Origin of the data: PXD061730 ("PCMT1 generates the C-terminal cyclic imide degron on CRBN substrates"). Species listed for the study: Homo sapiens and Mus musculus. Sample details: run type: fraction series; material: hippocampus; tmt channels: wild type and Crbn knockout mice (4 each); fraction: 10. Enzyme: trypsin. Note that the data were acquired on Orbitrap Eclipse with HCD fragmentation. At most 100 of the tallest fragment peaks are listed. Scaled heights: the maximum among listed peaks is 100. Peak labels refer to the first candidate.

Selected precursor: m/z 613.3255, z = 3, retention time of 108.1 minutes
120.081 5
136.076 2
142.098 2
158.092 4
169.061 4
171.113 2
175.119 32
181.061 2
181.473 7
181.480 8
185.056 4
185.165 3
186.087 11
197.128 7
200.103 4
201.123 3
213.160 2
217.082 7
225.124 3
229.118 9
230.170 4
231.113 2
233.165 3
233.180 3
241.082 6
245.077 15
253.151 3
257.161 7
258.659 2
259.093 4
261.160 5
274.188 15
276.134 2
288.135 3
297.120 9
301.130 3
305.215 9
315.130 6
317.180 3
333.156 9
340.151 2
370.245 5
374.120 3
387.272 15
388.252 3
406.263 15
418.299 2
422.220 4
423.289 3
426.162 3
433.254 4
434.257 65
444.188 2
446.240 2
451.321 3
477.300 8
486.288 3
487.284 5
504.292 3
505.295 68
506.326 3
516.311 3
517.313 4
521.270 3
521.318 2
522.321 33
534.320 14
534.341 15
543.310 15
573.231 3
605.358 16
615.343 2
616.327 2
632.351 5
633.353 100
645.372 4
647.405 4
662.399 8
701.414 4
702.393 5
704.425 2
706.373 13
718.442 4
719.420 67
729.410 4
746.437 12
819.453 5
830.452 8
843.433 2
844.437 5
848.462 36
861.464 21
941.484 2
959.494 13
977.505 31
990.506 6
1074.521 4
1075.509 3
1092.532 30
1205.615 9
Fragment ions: 175.119 = y1+; 274.188 = y2+; 387.272 = y3+; 534.341 = y4+; 662.399 = y5+; 719.420 = y6+; 848.462 = y7+; 977.505 = y8+; 1092.532 = y9+; 1205.615 = y10+; 434.257 = b1+; 505.295 = b2+; 633.353 = b3+; 746.437 = b4+; 861.464 = b5+; 990.506 = b6+; 158.092 = y1-NH3+; 257.161 = y2-NH3+; 370.245 = y3-NH3+; 517.313 = y4-NH3+; 645.372 = y5-NH3+; 702.393 = y6-NH3+; 830.452 = y7-H2O+; 959.494 = y8-H2O+; 1074.521 = y9-H2O+; 1075.509 = y9-NH3+; 487.284 = b2-H2O+; 615.343 = b3-H2O+; 616.327 = b3-NH3+; 729.410 = b4-NH3+; 844.437 = b5-NH3+; 406.263 = a1+; 477.300 = a2+; 605.358 = a3+; 718.442 = a4+; 185.165 = int LV-CO; 186.087 = int GQ; 200.103 = int AQ; 201.123 = int LD-CO; 213.160 = int LV; 217.082 = int DE-CO; 229.118 = int LD; 233.165 = int FL-CO; 241.082 = int EE-H2O; 245.077 = int DE; 259.093 = int EE; 261.160 = int FL; 276.134 = int QF; 297.120 = int EGQ-H2O; 315.130 = int EGQ; 333.156 = int GQF; 374.120 = int DEE; 446.240 = int GQFL; 120.081 = imm(F); 305.215 = tag ion
Leading candidate: [TMTpro]-EAQLDEEGQFLVR [almost certain, 99%]
Elemental formula: C74[13C]7H129N19[15N]2O27; Monoisotopic mass: 1836.9542 Da; Error: +0.2 ppm; Bond coverage: 12 of 12; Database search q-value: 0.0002; Neutral mass: 1836.955 Da